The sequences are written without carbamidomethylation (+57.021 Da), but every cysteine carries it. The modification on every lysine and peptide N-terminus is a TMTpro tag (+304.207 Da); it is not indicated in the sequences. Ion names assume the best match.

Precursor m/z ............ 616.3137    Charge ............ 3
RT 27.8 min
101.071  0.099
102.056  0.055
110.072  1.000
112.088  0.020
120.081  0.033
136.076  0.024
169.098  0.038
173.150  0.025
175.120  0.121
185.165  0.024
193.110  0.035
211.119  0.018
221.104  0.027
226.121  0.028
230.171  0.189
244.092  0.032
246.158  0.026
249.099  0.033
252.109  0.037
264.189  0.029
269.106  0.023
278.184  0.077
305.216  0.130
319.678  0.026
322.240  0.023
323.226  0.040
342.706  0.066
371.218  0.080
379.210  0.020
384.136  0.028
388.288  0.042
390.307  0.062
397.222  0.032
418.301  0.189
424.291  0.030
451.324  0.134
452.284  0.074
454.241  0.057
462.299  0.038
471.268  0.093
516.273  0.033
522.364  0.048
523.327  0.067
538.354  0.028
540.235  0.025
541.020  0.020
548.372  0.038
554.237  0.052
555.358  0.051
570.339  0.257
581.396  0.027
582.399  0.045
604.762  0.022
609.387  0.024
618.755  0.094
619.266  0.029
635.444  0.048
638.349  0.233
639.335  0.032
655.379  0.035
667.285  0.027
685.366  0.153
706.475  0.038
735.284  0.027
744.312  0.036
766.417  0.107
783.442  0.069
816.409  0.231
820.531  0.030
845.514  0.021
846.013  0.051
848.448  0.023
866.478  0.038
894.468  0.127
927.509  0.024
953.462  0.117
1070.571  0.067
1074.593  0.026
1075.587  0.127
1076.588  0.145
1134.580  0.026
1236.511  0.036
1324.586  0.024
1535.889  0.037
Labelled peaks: 175.12 y1 +R; 246.16 y2 +A; 471.27 y5 +GPA; 570.34 y6 +V; 685.37 y7 +D; 816.41 y8 +M; 953.46 y9 +H; 452.28 b1 +F; 523.33 b2 +A; 638.35 b3 +D; 766.42 b4 +Q; 894.47 b5 +Q; 516.27 b6(2+) +H; 397.22 y4-NH3; 454.24 y5-NH3; 424.29 a1; 866.48 a5; 169.10 internal PA; 226.12 internal GPA; 244.09 internal DQ; 269.11 internal HM; 384.14 internal HMD; 101.07 Imm-Q; 110.07 Imm-H; 112.09 Imm-R-NH3; 120.08 Imm-F; 305.22 cleaved tag
Top hit: FADQQHMDVGPAAR (near certain, 99%)
Formula: C73[13C]7H124N22[15N]2O24S
Explained intensity: 54%
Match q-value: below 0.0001
Protein match: Disks large-associated protein 3 (Dlgap3, Q6PFD5)
Protein positions: 17-30
Protein's organism: Mus musculus
Order not fixed by the main ion series: G10-A12

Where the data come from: Biological source: Mus musculus. The sample: material: medial prefrontal cortex. Digest: trypsin. The measurements were made on Orbitrap Fusion Lumos.